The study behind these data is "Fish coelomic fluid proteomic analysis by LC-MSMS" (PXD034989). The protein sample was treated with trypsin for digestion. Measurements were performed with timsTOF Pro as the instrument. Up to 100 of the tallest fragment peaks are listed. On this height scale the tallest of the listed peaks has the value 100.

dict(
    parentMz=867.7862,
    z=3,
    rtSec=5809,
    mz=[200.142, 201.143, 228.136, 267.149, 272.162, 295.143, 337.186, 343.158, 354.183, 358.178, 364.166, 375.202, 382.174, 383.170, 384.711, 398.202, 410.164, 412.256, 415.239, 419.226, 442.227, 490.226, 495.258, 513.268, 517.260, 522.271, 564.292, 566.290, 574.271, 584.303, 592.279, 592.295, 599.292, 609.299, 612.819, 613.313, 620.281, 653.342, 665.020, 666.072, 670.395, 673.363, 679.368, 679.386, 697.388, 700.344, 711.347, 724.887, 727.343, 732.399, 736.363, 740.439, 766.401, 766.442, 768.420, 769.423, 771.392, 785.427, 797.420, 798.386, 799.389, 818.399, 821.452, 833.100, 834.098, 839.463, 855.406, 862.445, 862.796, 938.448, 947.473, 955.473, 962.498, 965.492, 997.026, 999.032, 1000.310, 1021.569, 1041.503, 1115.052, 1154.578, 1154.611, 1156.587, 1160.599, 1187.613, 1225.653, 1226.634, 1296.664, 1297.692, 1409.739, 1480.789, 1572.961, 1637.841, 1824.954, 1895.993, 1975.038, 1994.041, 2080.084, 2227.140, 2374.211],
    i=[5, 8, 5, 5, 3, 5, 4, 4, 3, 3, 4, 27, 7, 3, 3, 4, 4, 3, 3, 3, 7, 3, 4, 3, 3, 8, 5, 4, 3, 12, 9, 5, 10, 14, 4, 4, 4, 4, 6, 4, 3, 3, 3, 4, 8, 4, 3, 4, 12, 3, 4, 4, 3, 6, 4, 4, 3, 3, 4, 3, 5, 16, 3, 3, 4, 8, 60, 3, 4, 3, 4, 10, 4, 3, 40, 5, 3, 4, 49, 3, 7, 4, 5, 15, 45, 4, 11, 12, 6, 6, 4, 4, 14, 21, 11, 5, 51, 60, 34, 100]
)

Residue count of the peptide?
Length: 26 residues.

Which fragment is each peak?
599.292  y5
727.343  y6 +Q
798.386  y7 +A
855.406  y8 +G
1041.503  y10 +SV
1154.578  y11 +L
613.313  y12²⁺ +A
1296.664  y13 +A
1409.739  y14 +L
1480.789  y15 +A
1824.954  y19
1895.993  y20 +A
997.026  y21²⁺ +P
2080.084  y22 +S
2227.140  y23 +F
2374.211  y24 +F
1187.613  y24²⁺
228.136  b2 +NI
375.202  b3 +F
522.271  b4 +F
609.299  b5 +S
1975.038  y21-H2O
358.178  b3-NH3
592.279  b5-NH3
200.142  a2
267.149  internal-FF-CO
272.162  internal-ALS
295.143  internal-FF
343.158  internal-SPAS
364.166  internal-FFS-H2O
382.174  internal-FFS
442.227  internal-PASVS
495.258  internal-IFFS
513.268  internal-PASVSA

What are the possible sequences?
NIFFSPASVSAALAALSVGAQGETHR
Confidence: confident, 99%
Other possibilities: none in contention

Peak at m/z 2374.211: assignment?
The annotation at m/z 2374.211 is y24, which stands for the last 24 residues (FFSPASVSAALAALSVGAQGETHR), charge 1+.

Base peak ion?
m/z 2374.211: y24, the last 24 residues (FFSPASVSAALAALSVGAQGETHR), charge 1+.